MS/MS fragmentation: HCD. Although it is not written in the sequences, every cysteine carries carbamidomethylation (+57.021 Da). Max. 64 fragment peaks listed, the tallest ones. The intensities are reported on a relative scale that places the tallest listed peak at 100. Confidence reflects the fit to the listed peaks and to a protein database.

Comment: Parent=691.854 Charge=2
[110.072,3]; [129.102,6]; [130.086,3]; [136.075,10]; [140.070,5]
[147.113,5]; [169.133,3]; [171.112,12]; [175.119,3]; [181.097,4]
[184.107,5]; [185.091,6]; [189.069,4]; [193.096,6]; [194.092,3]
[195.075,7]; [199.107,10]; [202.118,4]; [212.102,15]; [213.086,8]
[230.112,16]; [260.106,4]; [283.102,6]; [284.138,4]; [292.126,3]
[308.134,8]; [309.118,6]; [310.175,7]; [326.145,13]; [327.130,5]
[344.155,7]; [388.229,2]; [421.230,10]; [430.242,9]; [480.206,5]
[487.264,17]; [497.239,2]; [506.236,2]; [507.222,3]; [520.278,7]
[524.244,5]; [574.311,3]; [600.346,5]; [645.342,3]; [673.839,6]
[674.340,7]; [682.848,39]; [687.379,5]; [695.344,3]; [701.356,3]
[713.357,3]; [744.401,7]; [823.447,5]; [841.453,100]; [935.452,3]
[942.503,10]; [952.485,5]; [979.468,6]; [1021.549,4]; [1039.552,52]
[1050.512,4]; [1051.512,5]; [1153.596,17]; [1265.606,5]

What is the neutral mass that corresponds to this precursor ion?
1381.693 Da, the result of (m/z minus 1.00728) times 2.

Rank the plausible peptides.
{"QTNPTPGSLGPWK": "99%"}

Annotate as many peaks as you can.
y1	147.11
y3	430.24
y4	487.26
y5	600.35
y6	687.38
y7	744.40
y8	841.45
y8²⁺	421.23
y9	942.50
y10	1039.55
y10²⁺	520.28
y11	1153.60
b2	230.11
b3	344.16
b11	1050.51
y1-H2O	129.10
y1-NH3	130.09
y8-H2O	823.45
y10-H2O	1021.55
b2-H2O	212.10
b2-NH3	213.09
b3-H2O	326.15
b3-NH3	327.13
b5-H2O	524.24
b10-H2O	935.45
a2	202.12
parent-H2O²⁺	682.85
LG internal	171.11
PT-H2O internal	181.10
PT internal	199.11
PW internal	284.14
b11 13C	1051.51

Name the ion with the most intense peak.
m/z 841.453 is y8: the last 8 residues (PGSLGPWK), charge 1+.

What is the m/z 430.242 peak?
The ion y3 gives the peak at m/z 430.242; it corresponds to the last 3 residues (PWK), charge 1+.

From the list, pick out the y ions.
y1, y3, y4, y5, y6, y7, y8, y9, y10 and y11.

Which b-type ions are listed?
b2, b3 and b11.